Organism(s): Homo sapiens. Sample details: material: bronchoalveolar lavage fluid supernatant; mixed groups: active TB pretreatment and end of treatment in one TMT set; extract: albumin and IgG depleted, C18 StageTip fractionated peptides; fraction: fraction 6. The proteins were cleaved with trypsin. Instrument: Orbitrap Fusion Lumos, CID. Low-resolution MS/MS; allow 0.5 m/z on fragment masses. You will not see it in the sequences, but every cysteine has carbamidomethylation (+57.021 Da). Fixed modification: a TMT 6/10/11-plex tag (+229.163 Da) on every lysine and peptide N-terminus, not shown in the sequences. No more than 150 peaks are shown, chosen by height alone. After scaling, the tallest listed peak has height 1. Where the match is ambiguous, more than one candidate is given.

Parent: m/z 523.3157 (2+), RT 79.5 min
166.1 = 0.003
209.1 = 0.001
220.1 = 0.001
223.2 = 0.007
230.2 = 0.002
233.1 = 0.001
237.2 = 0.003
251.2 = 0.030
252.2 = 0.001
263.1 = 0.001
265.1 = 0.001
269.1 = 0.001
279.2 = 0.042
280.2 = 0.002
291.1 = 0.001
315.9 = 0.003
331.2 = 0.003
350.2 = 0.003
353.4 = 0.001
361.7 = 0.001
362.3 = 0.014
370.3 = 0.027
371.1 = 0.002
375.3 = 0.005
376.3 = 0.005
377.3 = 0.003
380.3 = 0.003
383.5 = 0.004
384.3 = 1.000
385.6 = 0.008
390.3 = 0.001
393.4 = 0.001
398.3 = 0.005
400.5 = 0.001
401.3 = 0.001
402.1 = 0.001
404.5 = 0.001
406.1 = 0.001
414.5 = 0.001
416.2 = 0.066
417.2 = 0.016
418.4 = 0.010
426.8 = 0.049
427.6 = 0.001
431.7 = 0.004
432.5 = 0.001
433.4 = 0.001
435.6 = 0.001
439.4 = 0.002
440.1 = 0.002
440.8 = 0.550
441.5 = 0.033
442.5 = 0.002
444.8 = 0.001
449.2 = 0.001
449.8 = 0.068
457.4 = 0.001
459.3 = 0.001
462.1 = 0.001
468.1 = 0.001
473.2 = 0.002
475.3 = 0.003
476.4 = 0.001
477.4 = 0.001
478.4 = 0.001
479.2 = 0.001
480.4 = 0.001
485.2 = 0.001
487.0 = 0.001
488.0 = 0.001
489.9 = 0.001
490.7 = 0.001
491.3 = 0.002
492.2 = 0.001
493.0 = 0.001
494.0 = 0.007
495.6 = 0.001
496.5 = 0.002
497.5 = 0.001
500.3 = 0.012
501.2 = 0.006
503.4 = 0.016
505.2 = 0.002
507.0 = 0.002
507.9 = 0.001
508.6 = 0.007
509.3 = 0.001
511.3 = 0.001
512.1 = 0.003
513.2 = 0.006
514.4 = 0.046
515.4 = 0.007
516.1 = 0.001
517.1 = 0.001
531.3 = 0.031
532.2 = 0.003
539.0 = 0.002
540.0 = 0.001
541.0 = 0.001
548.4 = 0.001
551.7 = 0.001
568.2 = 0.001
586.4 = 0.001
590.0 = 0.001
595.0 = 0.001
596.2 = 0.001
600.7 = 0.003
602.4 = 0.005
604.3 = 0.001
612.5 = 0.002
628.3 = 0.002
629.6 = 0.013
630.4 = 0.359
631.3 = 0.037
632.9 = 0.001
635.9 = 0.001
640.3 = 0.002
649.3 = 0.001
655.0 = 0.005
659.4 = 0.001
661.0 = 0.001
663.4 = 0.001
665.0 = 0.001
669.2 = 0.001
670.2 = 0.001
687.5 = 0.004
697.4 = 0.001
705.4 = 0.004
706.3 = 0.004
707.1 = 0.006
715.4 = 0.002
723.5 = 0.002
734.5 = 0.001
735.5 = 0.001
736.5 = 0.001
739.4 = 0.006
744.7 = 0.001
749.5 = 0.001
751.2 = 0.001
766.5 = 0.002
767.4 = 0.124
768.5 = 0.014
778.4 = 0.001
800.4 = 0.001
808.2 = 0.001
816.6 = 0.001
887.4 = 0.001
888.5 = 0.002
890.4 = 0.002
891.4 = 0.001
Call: TSIVHLF - 0.99
PTMs: only the fixed ones; Theoretical neutral mass: 1044.6171 Da; Share of listed intensity explained: 80%; Backbone bonds with an ion: 4 of 6; Measured neutral mass: 1044.617 Da; Specificity: one end was not made by the enzyme
Explained peaks: 279.2 is y2 | 416.2 is y3 | 531.3 is b3 | 630.4 is b4 | 767.4 is b5 | 384.3 is b5 2+ | 440.8 is b6 2+ | 417.2 is y3 13C | 532.2 is b3 13C | 631.3 is b4 13C | 768.5 is b5 13C